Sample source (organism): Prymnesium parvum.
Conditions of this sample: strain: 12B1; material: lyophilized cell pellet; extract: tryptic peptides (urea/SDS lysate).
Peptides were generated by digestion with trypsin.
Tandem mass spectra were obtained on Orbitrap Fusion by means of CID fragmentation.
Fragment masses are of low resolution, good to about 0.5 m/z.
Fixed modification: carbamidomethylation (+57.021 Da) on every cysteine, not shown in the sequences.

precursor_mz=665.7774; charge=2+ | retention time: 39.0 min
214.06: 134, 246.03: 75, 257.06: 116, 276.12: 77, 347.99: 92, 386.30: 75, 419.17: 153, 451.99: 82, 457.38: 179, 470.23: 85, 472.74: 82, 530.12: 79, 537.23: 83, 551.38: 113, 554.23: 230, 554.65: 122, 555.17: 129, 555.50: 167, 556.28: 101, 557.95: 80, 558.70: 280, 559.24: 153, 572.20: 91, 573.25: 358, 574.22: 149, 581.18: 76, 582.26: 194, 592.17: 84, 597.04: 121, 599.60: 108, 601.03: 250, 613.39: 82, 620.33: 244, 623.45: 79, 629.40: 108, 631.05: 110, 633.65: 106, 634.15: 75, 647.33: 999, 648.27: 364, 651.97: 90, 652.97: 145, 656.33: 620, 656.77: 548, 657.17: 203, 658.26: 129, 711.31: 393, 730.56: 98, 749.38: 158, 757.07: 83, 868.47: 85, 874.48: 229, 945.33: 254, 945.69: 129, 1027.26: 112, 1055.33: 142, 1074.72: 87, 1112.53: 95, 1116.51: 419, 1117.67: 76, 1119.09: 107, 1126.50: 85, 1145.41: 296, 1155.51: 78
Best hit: GQAEAYEYDER
Posterior probability: 0.99
Elemental formula: C56H79N15O23
Precursor error: -5.3 ppm
Cleavages seen: 8 of 10
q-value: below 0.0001
Protein match: DUF924-domain-containing protein (AB1Y20_005317, A0AB34J3G3)
Protein positions: 113-123
Taxon: Prymnesium parvum
Neutral mass: 1329.540 Da
Order not fixed by the main ion series: G1-Q2, E10-R11
Annotated peaks:
mz,ion
419.17,y3
582.26,y4
711.31,y5
874.48,y6
945.33,y7
1145.41,y9
573.25,y9 2+
257.06,b3
386.30,b4
457.38,b5
620.33,b6
749.38,b7
1027.26,b9
656.33,precursor-H2O 2+